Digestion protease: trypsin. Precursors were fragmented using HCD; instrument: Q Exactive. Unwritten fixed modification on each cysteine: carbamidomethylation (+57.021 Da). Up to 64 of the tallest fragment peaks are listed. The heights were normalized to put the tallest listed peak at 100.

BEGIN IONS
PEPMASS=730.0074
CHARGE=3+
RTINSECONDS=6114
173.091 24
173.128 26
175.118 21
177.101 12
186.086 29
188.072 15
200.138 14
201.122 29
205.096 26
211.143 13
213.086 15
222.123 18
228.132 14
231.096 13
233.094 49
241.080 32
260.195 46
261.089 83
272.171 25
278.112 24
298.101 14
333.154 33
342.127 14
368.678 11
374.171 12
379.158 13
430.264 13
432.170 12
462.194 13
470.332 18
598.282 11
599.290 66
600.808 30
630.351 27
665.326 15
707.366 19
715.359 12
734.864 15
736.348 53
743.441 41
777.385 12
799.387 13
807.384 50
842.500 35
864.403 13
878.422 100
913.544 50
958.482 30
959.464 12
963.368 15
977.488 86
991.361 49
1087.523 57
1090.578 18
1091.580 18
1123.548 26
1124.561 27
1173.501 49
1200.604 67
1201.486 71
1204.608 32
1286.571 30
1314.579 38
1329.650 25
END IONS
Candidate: FGQEEETYNIVAAHGYFGR
Chance of being right: 99%
Calculated monoisotopic mass: 2187.0021 Da
Error: -0.8 ppm
Intensity explained: 31%
Cleavages seen: 13 of 18
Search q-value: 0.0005
Measured neutral mass: 2187.000 Da
Order not shown by the fragments: F1-G2, T7-Y8, G15-G18
Ion assignments:
m/z 175.118: y1
m/z 177.101: a2
m/z 205.096: b2
m/z 333.154: b3
m/z 368.678: y6^2
m/z 379.158: int TYN
m/z 462.194: b4
m/z 599.290: y5
m/z 734.864: y13^2
m/z 736.348: y6
m/z 799.387: y14^2
m/z 807.384: y7
m/z 878.422: y8
m/z 977.488: y9
m/z 1090.578: y10
m/z 1091.580: y10 13C
m/z 1204.608: y11